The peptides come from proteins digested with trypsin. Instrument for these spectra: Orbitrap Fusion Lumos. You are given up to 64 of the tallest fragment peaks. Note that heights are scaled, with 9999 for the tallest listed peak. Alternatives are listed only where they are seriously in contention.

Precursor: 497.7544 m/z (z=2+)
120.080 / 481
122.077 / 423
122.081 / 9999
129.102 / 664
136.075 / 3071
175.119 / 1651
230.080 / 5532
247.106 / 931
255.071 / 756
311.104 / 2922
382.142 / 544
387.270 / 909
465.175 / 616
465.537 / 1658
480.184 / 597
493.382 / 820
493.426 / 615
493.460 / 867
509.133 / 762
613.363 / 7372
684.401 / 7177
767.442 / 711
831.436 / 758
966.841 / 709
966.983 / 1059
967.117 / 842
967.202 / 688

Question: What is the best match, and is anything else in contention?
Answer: {"YM[Oxidation]APEVIR": "secure"}

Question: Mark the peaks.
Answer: 136.075: Y immonium, 175.119: y1, 247.106: b2-CH4SO, 311.104: b2, 382.142: b3, 387.270: y3, 613.363: y5, 684.401: y6, 767.442: y7-CH4SO, 831.436: y7

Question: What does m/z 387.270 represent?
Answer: The ion observed at m/z 387.270 is y3. It represents the last 3 residues (VIR), charge 1+.

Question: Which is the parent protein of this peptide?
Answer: Kinase, TTK (SS50377_12428, V6LS05), residues 433 to 440.

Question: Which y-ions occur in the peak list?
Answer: y1, y3, y5, y6 and y7.

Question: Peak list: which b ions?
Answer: b2 and b3.